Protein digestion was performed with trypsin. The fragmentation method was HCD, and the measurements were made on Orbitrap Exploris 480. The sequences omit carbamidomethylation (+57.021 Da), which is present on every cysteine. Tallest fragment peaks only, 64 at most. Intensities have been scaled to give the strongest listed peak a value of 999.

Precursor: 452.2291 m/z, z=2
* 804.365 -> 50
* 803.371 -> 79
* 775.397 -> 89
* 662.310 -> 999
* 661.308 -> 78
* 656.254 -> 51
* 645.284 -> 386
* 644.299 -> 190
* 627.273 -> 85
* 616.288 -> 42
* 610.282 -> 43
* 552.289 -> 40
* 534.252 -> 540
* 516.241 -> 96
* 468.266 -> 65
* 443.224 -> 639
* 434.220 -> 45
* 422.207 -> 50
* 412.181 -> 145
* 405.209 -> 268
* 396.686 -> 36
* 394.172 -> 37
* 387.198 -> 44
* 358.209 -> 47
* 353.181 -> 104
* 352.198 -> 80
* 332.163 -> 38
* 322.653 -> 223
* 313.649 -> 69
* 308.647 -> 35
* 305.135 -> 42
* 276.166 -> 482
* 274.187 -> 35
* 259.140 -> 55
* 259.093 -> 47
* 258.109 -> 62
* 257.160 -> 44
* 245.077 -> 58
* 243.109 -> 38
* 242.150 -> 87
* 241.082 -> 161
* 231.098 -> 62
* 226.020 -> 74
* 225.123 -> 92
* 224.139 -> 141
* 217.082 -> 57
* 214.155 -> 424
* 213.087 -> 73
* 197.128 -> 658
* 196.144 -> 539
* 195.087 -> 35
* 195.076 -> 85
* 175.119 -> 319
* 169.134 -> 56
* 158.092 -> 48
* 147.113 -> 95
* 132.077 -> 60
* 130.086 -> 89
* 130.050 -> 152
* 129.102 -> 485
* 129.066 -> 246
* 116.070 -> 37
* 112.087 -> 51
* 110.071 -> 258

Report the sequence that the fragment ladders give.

The precursor m/z of 452.2291 at charge 2+ translates to a neutral mass of 902.444 Da.

y ladder (C-terminus first), start = water + proton (19.018):
y1 175.119: +156.101 = R
y2 276.166: +101.047 = T
y3 405.209: +129.043 = E
y4 534.252: +129.043 = E
y5 662.310: +128.058 = Q
y6 775.397: +113.087 = L/I
How far from the last y ion to MH+? 128.05 = Q

This spectrum was matched to QIQEETR, which has a computed mass of 902.446 Da. The mass differences alone cannot distinguish L from I.

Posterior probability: 99%
Explained peaks: 112.087 [imm. R-NH3], 158.092 [y1-NH3], 175.119 [y1], 213.087 [ET-H2O internal], 214.155 [a2], 224.139 [b2-H2O], 225.123 [b2-NH3], 231.098 [ET internal], 241.082 [EE-H2O internal], 242.150 [b2], 258.109 [QE internal], 259.093 [EE internal], 259.140 [y2-NH3], 276.166 [y2], 322.653 [y5-H2O++], 352.198 [b3-H2O], 353.181 [b3-NH3], 387.198 [y3-H2O], 405.209 [y3], 443.224 [p-H2O++], 516.241 [y4-H2O], 534.252 [y4], 610.282 [b5-H2O], 644.299 [y5-H2O], 645.284 [y5-NH3], 662.310 [y5], 775.397 [y6]